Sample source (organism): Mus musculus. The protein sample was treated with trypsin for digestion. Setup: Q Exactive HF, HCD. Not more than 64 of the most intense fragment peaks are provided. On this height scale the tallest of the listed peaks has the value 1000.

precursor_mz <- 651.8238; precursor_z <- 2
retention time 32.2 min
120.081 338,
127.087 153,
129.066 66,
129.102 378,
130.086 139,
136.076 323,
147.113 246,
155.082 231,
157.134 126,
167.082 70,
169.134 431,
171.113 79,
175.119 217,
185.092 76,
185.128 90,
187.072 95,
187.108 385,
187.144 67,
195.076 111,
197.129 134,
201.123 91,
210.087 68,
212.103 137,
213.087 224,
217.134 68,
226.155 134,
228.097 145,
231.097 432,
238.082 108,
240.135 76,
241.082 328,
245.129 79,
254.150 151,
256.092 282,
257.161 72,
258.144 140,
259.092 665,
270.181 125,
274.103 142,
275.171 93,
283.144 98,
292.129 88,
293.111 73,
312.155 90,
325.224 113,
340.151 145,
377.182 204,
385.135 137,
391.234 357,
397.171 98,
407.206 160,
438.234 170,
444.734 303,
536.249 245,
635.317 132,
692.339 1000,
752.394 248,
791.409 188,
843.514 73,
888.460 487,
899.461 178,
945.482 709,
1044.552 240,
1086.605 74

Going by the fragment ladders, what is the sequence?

The precursor at m/z 651.8238 with charge 2+ has a neutral mass of 1301.633 Da.

Stepping through the y ions from the C-terminus, beginning from water plus a proton (19.018):
y1 175.119: +156.101 = R
y3 407.206: +232.087 = possibly M + T (order not shown)
y4 536.249: +129.043 = E
y5 635.317: +99.068 = V
y6 692.339: +57.022 = G
y7 791.409: +99.070 = V
y8 888.460: +97.051 = P
y9 945.482: +57.022 = G
y10 1044.552: +99.070 = V
From the end of the y ladder to the whole peptide (MH+): 258.09 = maybe E + E

So far the sequence reads <gap 258.09>VGPVGVE<gap 232.087>R, with masses in place of the unread parts.

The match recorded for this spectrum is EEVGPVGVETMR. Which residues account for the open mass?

The gap of 258.09 is EE, calculated 258.085.
The gap of 232.087 is TM, calculated 232.088.
The whole peptide comes to 1301.629 Da, against 1301.633 measured.

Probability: 0.99
Peak annotations: int GP-CO 127.087; int GP 155.082; int PV-CO 169.134; y1 175.119; int PV 197.129; a2 231.097; b2-H2O 241.082; int VGP 254.150; b2 259.092; b3-H2O 340.151; b4-H2O 397.171; y3 407.206; y8²⁺ 444.734; y4 536.249; y5 635.317; y6 692.339; y7 791.409; y8 888.460; y9 945.482; y10 1044.552